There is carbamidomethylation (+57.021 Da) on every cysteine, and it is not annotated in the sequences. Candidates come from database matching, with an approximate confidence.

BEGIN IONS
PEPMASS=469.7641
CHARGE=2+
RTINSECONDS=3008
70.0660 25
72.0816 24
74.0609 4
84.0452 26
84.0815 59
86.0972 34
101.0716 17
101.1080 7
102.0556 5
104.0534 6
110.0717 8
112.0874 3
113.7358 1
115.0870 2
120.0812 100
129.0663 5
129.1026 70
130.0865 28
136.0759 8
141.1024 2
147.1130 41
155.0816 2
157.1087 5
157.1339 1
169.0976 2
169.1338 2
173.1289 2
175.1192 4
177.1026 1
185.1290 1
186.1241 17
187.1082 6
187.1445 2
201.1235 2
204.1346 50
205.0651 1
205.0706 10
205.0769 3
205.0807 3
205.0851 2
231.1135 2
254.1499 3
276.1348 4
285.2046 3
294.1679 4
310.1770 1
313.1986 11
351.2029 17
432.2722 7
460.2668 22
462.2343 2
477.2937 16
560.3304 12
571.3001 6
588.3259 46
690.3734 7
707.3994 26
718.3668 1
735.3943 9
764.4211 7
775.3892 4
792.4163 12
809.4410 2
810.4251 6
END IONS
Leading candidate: RGVFQFGK
Chance of being right: 99%
Mods: none
Molecular formula: C44H67N13O10
Calculated monoisotopic mass: 937.5134 Da
Backbone bonds with an ion: 5 of 7
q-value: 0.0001
Peak annotations: 72.0816 -> imm. V, 84.0452 -> imm. Q-NH3, 84.0815 -> imm. K-NH3, 101.0716 -> imm. Q, 101.1080 -> imm. K, 112.0874 -> imm. R-NH3, 120.0812 -> imm. F, 129.1026 -> y1-H2O, 130.0865 -> y1-NH3, 147.1130 -> y1, 186.1241 -> y2-H2O, 187.1082 -> y2-NH3, 204.1346 -> y2, 276.1348 -> internal FQ, 285.2046 -> a3, 313.1986 -> b3, 351.2029 -> y3, 432.2722 -> a4, 460.2668 -> b4, 462.2343 -> y4-NH3, 560.3304 -> a5, 571.3001 -> b5-NH3, 588.3259 -> b5, 707.3994 -> a6, 718.3668 -> b6-NH3, 735.3943 -> b6, 764.4211 -> a7, 775.3892 -> b7-NH3, 792.4163 -> b7

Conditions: Enzyme used for proteolysis: trypsin. Spectrometer: Q Exactive.